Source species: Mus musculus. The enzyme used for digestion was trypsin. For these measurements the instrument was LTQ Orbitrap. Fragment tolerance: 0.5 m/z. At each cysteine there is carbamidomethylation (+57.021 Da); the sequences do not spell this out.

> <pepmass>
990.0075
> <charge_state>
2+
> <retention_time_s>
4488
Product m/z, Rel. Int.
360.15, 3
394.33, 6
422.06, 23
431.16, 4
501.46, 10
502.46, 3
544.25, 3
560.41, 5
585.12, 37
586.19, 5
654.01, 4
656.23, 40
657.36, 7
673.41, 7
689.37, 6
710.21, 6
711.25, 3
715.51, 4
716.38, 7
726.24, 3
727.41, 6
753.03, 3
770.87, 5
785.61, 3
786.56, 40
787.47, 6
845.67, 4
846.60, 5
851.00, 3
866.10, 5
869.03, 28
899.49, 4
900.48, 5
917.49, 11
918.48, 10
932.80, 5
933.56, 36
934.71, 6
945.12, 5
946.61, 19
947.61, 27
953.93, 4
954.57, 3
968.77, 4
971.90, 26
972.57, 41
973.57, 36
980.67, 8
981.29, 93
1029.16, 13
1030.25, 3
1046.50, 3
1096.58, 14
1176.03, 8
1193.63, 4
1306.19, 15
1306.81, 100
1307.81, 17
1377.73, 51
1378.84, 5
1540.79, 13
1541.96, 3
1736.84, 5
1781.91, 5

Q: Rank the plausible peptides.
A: QNPVYAPLYFPEELHR(+6.02) 0.99

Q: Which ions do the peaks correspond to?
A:
431.16 → y3
560.41 → y4
654.01 → y10++
656.23 → b6-NH3
657.36 → b6-NH3 13C
673.41 → b6
689.37 → y5
770.87 → y12++
786.56 → y6
787.47 → y6 13C
869.03 → y14++
933.56 → y7
934.71 → y7 13C
981.29 → precursor-H2O++
1046.50 → b9
1096.58 → y8
1193.63 → b10
1306.81 → y10
1307.81 → y10 13C
1377.73 → y11
1378.84 → y11 13C
1540.79 → y12
1541.96 → y12 13C
1736.84 → y14
1781.91 → b15-NH3